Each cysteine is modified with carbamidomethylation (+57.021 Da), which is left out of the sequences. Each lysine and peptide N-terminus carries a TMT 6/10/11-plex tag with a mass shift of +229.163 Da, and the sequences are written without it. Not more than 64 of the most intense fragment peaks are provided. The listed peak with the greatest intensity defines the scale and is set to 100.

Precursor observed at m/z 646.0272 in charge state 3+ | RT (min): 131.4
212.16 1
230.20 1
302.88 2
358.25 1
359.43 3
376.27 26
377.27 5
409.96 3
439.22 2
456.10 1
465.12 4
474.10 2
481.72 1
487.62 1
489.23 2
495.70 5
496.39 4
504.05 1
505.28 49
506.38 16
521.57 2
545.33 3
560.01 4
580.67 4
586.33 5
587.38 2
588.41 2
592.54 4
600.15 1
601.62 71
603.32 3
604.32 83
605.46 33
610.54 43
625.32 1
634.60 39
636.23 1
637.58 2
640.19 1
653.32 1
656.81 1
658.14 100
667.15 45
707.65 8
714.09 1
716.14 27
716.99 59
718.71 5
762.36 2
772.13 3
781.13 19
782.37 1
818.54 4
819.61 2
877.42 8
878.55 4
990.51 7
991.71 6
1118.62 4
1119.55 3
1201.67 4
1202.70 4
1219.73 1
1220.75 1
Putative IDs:
#1 QMLCDLQTIVEK [0.99]
Modifications: only the fixed ones
Chemical formula: C78[13C]8H148N18[15N]2O25S2
Share of listed intensity explained: 77%
Measured neutral mass: 1935.060 Da
Matched peaks: y1 (376.27), y1+i (377.27), y5^2 (409.96), b2 (489.23), b6^2 (495.70), y2 (505.28), y2+i (506.38), b7^2 (560.01), y3-H2O (586.33), b8-H2O^2 (601.62), y3 (604.32), y3+i (605.46), b8^2 (610.54), b9-H2O^2 (658.14), b9^2 (667.15), b10-H2O^2 (707.65), b10^2 or y10-NH3^2 (716.14), b4 (762.36), b11^2 or y11-H2O^2 (781.13), y5 (818.54), y5+i (819.61), b5 (877.42), b5+i (878.55), b6 (990.51), b7 (1118.62), b7+i (1119.55), b8-H2O (1201.67), b8-H2O+i (1202.70)

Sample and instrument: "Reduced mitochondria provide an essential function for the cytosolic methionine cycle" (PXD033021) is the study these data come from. Organism(s): Paratrimastix pyriformis. Experimental condition: material: cells; tmt channels: differential centrifugation subcellular fractions (LOPIT). Enzymatic digestion was performed using trypsin. Instrument: Orbitrap Fusion, CID. Fragment masses are of low resolution, good to about 0.5 m/z.